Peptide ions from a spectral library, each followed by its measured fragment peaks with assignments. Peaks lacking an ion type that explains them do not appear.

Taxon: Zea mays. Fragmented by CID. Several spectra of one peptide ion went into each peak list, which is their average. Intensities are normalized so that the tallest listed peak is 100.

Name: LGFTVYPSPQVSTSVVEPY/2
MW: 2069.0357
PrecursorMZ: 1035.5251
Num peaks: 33
279.128 100 y2
390.159 15 y3-H2O
401.211 5 b4-H2O
405.207 5 internal GFTV
408.170 21 y3
415.211 3 internal SVVE
419.221 4 b4
490.296 7 a5
500.278 15 b5-H2O
507.236 7 y4
509.262 5 internal PSPQV
518.290 21 b5
606.304 3 y5
653.356 11 a6
663.341 21 b6-H2O
681.350 41 b6
693.334 4 y6
778.401 4 b7
794.388 3 y7
847.419 4 b8-H2O
865.433 20 b8
881.412 6 y8
1090.545 5 b10
1189.609 11 b11
1205.590 6 y11
1274.609 6 y12-H2O
1377.691 2 b13
1389.673 9 y13
1464.717 2 b14
1552.736 3 y14
1563.786 3 b15
1564.788 3 b15 isotope
1662.859 3 b16
Estimated probability: 99%

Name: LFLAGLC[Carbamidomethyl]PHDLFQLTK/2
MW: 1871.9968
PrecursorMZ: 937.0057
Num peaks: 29
233.160 15 a2
248.154 16 y2
261.155 34 b2
332.192 11 internal FLA
361.241 22 y3
374.238 36 b3
445.275 20 b4
489.295 20 y4
587.383 30 a6
615.380 42 b6
629.808 16 y10 2+
636.361 24 y5
714.856 36 y12 2+
738.347 11 internal PHDLFQ
747.412 19 a7
749.449 18 y6
750.378 54 y13 2+
757.384 17 b7-H2O
775.406 33 b7
806.918 58 y14 2+
864.470 19 y7
880.451 26 y15 2+
928.485 22 p-NH3 2+
1001.532 14 y8
1098.579 100 y9
1258.610 35 y10
1428.717 14 y12
1429.710 16 y12 isotope
1499.754 9 y13
Estimated probability: 99%

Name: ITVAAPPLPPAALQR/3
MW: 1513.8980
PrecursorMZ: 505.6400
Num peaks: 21
328.189 10 y6 2+
343.189 4 internal TVAA
376.719 18 y7 2+
385.234 6 b4
416.251 3 y3
438.262 12 b5-H2O
456.273 17 b5
487.290 8 y4
530.313 13 y10 2+
553.328 8 b6
558.328 23 y5
578.318 4 internal PPAALQ
638.350 6 y6-NH3
650.375 5 b7
655.379 93 y6
735.398 10 y7-NH3
752.430 100 y7
763.461 10 b8
865.513 10 y8
962.559 7 y9
1059.614 4 y10
Estimated probability: 99%

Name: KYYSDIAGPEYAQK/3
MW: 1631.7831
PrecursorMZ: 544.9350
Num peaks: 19
346.201 8 y3
368.183 19 y6 2+
509.263 24 y4
529.186 9 internal YYSD
620.292 9 y5-H2O
621.282 8 y5-NH3
638.305 28 y5
639.268 9 b5-H2O
657.278 100 b5
735.356 45 y6
742.366 15 a6
752.349 6 b6-H2O
753.338 4 b6-NH3
770.362 62 b6
792.377 75 y7
813.401 7 a7
841.397 17 b7
863.414 33 y8
898.414 10 b8
Estimated probability: 99%

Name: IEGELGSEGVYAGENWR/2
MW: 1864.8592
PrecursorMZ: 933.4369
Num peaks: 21
429.192 50 b4
514.278 23 a5
542.272 32 b5
599.294 21 b6
661.297 68 y5
686.323 19 b7
732.330 68 y6
797.356 21 b8-H2O
812.361 32 y15 2+
815.365 39 b8
872.393 18 b9
876.885 23 y16 2+
895.394 100 y7
924.413 38 p-H2O 2+
971.455 39 b10
994.455 17 y8
1051.479 56 y9
1180.528 23 y10
1205.556 13 b12
1267.552 20 y11
1324.574 28 y12
Estimated probability: 99%